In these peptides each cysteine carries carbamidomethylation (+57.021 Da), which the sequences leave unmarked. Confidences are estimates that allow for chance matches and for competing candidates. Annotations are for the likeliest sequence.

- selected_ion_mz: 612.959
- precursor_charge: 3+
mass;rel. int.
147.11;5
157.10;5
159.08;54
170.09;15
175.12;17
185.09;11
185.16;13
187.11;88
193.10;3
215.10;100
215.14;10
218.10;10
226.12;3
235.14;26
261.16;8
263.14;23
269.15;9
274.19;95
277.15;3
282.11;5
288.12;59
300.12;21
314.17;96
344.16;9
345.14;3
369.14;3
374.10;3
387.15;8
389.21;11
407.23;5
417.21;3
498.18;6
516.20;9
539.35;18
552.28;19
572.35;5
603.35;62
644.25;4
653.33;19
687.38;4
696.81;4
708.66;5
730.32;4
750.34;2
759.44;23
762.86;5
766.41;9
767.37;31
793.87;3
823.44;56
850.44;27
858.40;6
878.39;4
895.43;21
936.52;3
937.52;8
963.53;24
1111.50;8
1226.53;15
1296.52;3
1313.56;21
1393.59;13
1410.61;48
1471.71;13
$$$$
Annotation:
mz,ion
175.12,y1
274.19,y2
389.21,y3
552.28,y4
653.33,y5
767.37,y6
895.43,y7
1111.50,y9
1226.53,y10
1313.56,y11
1410.61,y12
215.10,b2
314.17,b3
750.34,y6-NH3
878.39,y7-NH3
1296.52,y11-NH3
1393.59,y12-NH3
696.81,y12-H2O++
187.11,a2
157.10,PS-CO internal
185.09,PS internal
282.11,PSD-H2O internal
300.12,PSD internal
345.14,SEQ internal
387.15,PSDS internal
516.20,PSDSE internal
644.25,PSDSEQ internal
Potential peptides:
  DVVIPSDSEQNTYDVR - 99%
Bonds covered: 13 of 15
Species: Caenorhabditis elegans
Observed mass: 1835.855 Da

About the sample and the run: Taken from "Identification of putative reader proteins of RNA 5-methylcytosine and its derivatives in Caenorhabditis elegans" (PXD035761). The sample is from Caenorhabditis elegans. The sample: material: whole worm lysate, RNA bait pulldown; time: gravid adult; medium: NGM plates with E. coli HB101. Enzymatic digestion was performed using trypsin. The experiment used Q Exactive as its mass spectrometer. These are deconvoluted peaks, so an ion of higher charge, the precursor included, can appear at its 1+ m/z.